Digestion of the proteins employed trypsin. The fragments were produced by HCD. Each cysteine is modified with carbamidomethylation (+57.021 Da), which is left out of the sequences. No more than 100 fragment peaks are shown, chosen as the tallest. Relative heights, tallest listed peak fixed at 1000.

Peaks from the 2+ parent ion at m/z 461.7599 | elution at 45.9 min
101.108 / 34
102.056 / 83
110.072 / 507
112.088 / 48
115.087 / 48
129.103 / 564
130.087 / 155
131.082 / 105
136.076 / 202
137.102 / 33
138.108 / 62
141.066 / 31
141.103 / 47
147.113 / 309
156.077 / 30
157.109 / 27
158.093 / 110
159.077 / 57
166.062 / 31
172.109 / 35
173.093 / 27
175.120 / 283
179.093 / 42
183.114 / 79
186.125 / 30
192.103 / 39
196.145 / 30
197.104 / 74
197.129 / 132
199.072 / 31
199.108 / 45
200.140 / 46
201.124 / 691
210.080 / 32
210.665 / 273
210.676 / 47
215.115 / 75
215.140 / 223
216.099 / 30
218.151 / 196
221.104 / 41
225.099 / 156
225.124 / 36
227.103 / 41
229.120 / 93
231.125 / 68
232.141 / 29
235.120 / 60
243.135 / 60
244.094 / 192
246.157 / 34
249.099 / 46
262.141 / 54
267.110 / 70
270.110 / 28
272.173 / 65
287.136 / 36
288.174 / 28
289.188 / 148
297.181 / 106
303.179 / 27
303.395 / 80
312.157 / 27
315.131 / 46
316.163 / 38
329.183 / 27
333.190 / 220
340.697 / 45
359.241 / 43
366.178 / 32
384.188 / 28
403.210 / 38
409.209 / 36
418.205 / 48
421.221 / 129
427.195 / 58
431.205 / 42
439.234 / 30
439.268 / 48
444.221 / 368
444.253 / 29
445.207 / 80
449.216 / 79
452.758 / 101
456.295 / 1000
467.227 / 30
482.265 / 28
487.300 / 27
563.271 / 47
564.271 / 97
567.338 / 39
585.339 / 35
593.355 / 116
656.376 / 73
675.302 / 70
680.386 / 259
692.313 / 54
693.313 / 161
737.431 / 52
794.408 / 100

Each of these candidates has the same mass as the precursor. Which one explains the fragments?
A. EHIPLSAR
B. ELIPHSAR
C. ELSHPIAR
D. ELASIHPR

Choice C (ELSHPIAR). b and y ions with a match: 4 for A, 6 for B, 10 for C and 5 for D.

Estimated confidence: 99%
Identified fragments:
mz,ion
456.295,y4
110.072,immonium H
175.120,y1
680.386,y6
215.140,a2
593.355,y5
158.093,y1-NH3
297.181,y5 2+
452.758,precursor-H2O 2+
102.056,a1
449.216,b4-H2O
243.135,b2
112.088,immonium R-NH3
439.268,y4-NH3
340.697,y6 2+
359.241,y3
225.124,b2-H2O
246.157,y2
467.227,b4
439.234,a4
157.109,y1-H2O
312.157,b3-H2O